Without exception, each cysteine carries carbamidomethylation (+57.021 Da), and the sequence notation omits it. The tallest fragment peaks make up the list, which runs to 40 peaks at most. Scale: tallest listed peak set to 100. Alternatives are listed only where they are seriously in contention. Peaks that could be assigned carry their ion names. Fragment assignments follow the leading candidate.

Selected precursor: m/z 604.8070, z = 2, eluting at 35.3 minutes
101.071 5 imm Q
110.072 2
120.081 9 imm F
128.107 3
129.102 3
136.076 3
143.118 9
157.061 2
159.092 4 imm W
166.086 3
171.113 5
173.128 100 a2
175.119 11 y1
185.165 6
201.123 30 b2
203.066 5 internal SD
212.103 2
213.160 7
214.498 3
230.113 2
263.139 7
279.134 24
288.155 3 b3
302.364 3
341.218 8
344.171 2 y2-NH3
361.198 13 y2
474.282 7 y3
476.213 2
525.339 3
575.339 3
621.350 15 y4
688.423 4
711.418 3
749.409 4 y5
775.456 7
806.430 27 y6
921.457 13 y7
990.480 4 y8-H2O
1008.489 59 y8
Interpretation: SLSDGQFIWR
Estimated confidence: 99%
Lower-ranked matches: nothing close
PTMs: none
Chemical formula: C55H81N15O16
Mass error: +0.7 ppm
Share of listed intensity explained: 73%
Bonds covered: 8 of 9
Protein: Outer membrane protein assembly factor BamB (bamB, A0AAN5PFP1)
Specificity: one end was not made by the enzyme
Order not shown by the fragments: S1-L2

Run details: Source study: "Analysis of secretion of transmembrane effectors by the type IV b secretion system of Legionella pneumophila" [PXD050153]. Species of origin: Legionella pneumophila. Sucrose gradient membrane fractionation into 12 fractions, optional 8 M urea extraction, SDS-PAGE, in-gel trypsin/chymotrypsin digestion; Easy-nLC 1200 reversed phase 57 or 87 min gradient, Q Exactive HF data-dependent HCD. Digestion protease: trypsin. Precursor fragmentation: HCD.